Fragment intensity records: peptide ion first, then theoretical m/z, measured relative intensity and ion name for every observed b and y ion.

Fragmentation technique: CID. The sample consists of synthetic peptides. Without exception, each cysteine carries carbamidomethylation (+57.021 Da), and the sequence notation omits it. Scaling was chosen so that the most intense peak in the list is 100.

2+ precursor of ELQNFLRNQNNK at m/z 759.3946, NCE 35
> m_z=243.134 intensity=6 assignment=b2+
> m_z=261.156 intensity=15 assignment=y2+
> m_z=371.193 intensity=21 assignment=b3+
> m_z=375.199 intensity=11 assignment=y3+
> m_z=387.204 intensity=11 assignment=y6++
> m_z=443.746 intensity=10 assignment=y7++
> m_z=451.248 intensity=5 assignment=b7++
> m_z=485.235 intensity=11 assignment=b4+
> m_z=503.257 intensity=8 assignment=y4+
> m_z=517.281 intensity=7 assignment=y8++
> m_z=572.299 intensity=6 assignment=b9++
> m_z=574.302 intensity=46 assignment=y9++
> m_z=617.300 intensity=17 assignment=y5+
> m_z=629.320 intensity=17 assignment=b10++
> m_z=632.304 intensity=10 assignment=b5+
> m_z=638.331 intensity=44 assignment=y10++
> m_z=686.342 intensity=28 assignment=b11++
> m_z=694.873 intensity=100 assignment=y11++
> m_z=773.401 intensity=31 assignment=y6+
> m_z=886.485 intensity=16 assignment=y7+
> m_z=901.489 intensity=26 assignment=b7+
> m_z=1015.532 intensity=13 assignment=b8+
> m_z=1033.554 intensity=12 assignment=y8+
> m_z=1143.591 intensity=26 assignment=b9+
> m_z=1147.597 intensity=15 assignment=y9+
> m_z=1257.633 intensity=39 assignment=b10+
> m_z=1275.655 intensity=4 assignment=y10+
> m_z=1371.676 intensity=20 assignment=b11+

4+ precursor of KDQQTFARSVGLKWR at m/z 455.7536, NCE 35
> m_z=175.119 intensity=3 assignment=y1+
> m_z=181.103 intensity=1 assignment=y2++
> m_z=201.464 intensity=1 assignment=y4+++
> m_z=220.471 intensity=1 assignment=y5+++
> m_z=244.129 intensity=4 assignment=b2+
> m_z=245.150 intensity=2 assignment=y3++
> m_z=250.627 intensity=1 assignment=b4++
> m_z=282.505 intensity=1 assignment=y7+++
> m_z=301.151 intensity=1 assignment=b5++
> m_z=301.692 intensity=2 assignment=y4++
> m_z=330.203 intensity=3 assignment=y5++
> m_z=358.217 intensity=1 assignment=y9+++
> m_z=361.198 intensity=21 assignment=y2+
> m_z=372.188 intensity=3 assignment=b3+
> m_z=379.737 intensity=1 assignment=y6++
> m_z=407.240 intensity=4 assignment=y10+++
> m_z=410.203 intensity=1 assignment=b7++
> m_z=423.253 intensity=2 assignment=y7++
> m_z=440.923 intensity=11 assignment=y11+++
> m_z=444.574 intensity=3 assignment=b12+++
> m_z=483.609 intensity=3 assignment=y12+++
> m_z=487.272 intensity=1 assignment=b13+++
> m_z=488.254 intensity=1 assignment=b8++
> m_z=489.293 intensity=11 assignment=y3+
> m_z=500.246 intensity=2 assignment=b4+
> m_z=501.304 intensity=3 assignment=y8++
> m_z=526.295 intensity=12 assignment=y13+++
> m_z=531.770 intensity=1 assignment=b9++
> m_z=536.822 intensity=9 assignment=y9++
> m_z=549.298 intensity=1 assignment=b14+++
> m_z=564.637 intensity=100 assignment=y14+++
> m_z=581.304 intensity=3 assignment=b10++
> m_z=601.294 intensity=13 assignment=b5+
> m_z=602.377 intensity=6 assignment=y4+
> m_z=610.357 intensity=19 assignment=y10++
> m_z=659.399 intensity=6 assignment=y5+
> m_z=660.880 intensity=11 assignment=y11++
> m_z=666.357 intensity=8 assignment=b12++
> m_z=724.910 intensity=20 assignment=y12++
> m_z=730.404 intensity=1 assignment=b13++
> m_z=748.362 intensity=1 assignment=b6+
> m_z=758.467 intensity=1 assignment=y6+
> m_z=819.400 intensity=1 assignment=b7+
> m_z=823.444 intensity=1 assignment=b14++
> m_z=845.499 intensity=1 assignment=y7+
> m_z=846.452 intensity=1 assignment=y14++
> m_z=975.501 intensity=1 assignment=b8+
> m_z=1001.600 intensity=1 assignment=y8+
> m_z=1062.533 intensity=1 assignment=b9+
> m_z=1072.637 intensity=1 assignment=y9+
> m_z=1161.601 intensity=1 assignment=b10+
> m_z=1218.623 intensity=1 assignment=b11+
> m_z=1331.707 intensity=1 assignment=b12+

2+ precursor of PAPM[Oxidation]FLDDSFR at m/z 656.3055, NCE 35
> m_z=266.150 intensity=1 assignment=b3+
> m_z=322.187 intensity=1 assignment=y2+
> m_z=409.219 intensity=4 assignment=y3+
> m_z=413.185 intensity=1 assignment=b4+
> m_z=450.217 intensity=1 assignment=y7++
> m_z=523.734 intensity=1 assignment=y8++
> m_z=524.246 intensity=4 assignment=y4+
> m_z=560.254 intensity=1 assignment=b5+
> m_z=572.261 intensity=100 assignment=y9++
> m_z=607.779 intensity=3 assignment=y10++
> m_z=639.273 intensity=3 assignment=y5+
> m_z=673.338 intensity=1 assignment=b6+
> m_z=752.357 intensity=2 assignment=y6+
> m_z=788.365 intensity=2 assignment=b7+
> m_z=899.426 intensity=5 assignment=y7+
> m_z=903.392 intensity=2 assignment=b8+
> m_z=990.424 intensity=1 assignment=b9+
> m_z=1046.461 intensity=1 assignment=y8+
> m_z=1137.492 intensity=1 assignment=b10+
> m_z=1143.514 intensity=7 assignment=y9+
> m_z=1214.551 intensity=1 assignment=y10+

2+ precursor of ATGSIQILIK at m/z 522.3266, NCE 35
> m_z=147.113 intensity=1 assignment=y1+
> m_z=173.092 intensity=14 assignment=b2+
> m_z=230.114 intensity=1 assignment=b3+
> m_z=260.197 intensity=21 assignment=y2+
> m_z=317.146 intensity=6 assignment=b4+
> m_z=364.257 intensity=1 assignment=y6++
> m_z=373.281 intensity=12 assignment=y3+
> m_z=407.773 intensity=1 assignment=y7++
> m_z=430.230 intensity=8 assignment=b5+
> m_z=436.284 intensity=7 assignment=y8++
> m_z=486.365 intensity=27 assignment=y4+
> m_z=486.808 intensity=27 assignment=y9++
> m_z=558.288 intensity=5 assignment=b6+
> m_z=614.424 intensity=37 assignment=y5+
> m_z=671.372 intensity=7 assignment=b7+
> m_z=727.508 intensity=23 assignment=y6+
> m_z=784.456 intensity=23 assignment=b8+
> m_z=814.540 intensity=10 assignment=y7+
> m_z=871.561 intensity=100 assignment=y8+
> m_z=897.540 intensity=29 assignment=b9+
> m_z=972.609 intensity=1 assignment=y9+

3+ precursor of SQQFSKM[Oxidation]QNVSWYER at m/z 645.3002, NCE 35
> m_z=216.098 intensity=11 assignment=b2+
> m_z=234.116 intensity=1 assignment=y3++
> m_z=304.162 intensity=2 assignment=y2+
> m_z=327.156 intensity=2 assignment=y4++
> m_z=344.156 intensity=6 assignment=b3+
> m_z=353.680 intensity=1 assignment=b6++
> m_z=370.672 intensity=2 assignment=y5++
> m_z=420.206 intensity=2 assignment=y6++
> m_z=427.197 intensity=1 assignment=b7++
> m_z=467.225 intensity=15 assignment=y3+
> m_z=477.227 intensity=2 assignment=y7++
> m_z=491.225 intensity=13 assignment=b4+
> m_z=491.227 intensity=13 assignment=b8++
> m_z=541.257 intensity=1 assignment=y8++
> m_z=548.248 intensity=19 assignment=b9++
> m_z=578.257 intensity=5 assignment=b5+
> m_z=597.782 intensity=76 assignment=b10++
> m_z=614.774 intensity=4 assignment=y9++
> m_z=653.304 intensity=17 assignment=y4+
> m_z=678.822 intensity=6 assignment=y10++
> m_z=706.352 intensity=3 assignment=b6+
> m_z=722.338 intensity=18 assignment=y11++
> m_z=734.338 intensity=4 assignment=b12++
> m_z=740.336 intensity=100 assignment=y5+
> m_z=795.872 intensity=37 assignment=y12++
> m_z=815.870 intensity=2 assignment=b13++
> m_z=839.405 intensity=16 assignment=y6+
> m_z=853.387 intensity=2 assignment=b7+
> m_z=859.901 intensity=70 assignment=y13++
> m_z=880.391 intensity=5 assignment=b14++
> m_z=953.448 intensity=5 assignment=y7+
> m_z=981.446 intensity=1 assignment=b8+
> m_z=1081.506 intensity=1 assignment=y8+
> m_z=1095.489 intensity=1 assignment=b9+
> m_z=1194.557 intensity=1 assignment=b10+
> m_z=1228.542 intensity=1 assignment=y9+

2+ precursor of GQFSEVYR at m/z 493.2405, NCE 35
> m_z=175.119 intensity=3 assignment=y1+
> m_z=186.087 intensity=28 assignment=b2+
> m_z=327.166 intensity=1 assignment=y5++
> m_z=333.156 intensity=19 assignment=b3+
> m_z=338.182 intensity=14 assignment=y2+
> m_z=400.701 intensity=4 assignment=y6++
> m_z=420.188 intensity=5 assignment=b4+
> m_z=437.251 intensity=11 assignment=y3+
> m_z=464.730 intensity=1 assignment=y7++
> m_z=549.230 intensity=5 assignment=b5+
> m_z=566.293 intensity=11 assignment=y4+
> m_z=648.299 intensity=7 assignment=b6+
> m_z=653.325 intensity=47 assignment=y5+
> m_z=800.394 intensity=100 assignment=y6+
> m_z=811.362 intensity=5 assignment=b7+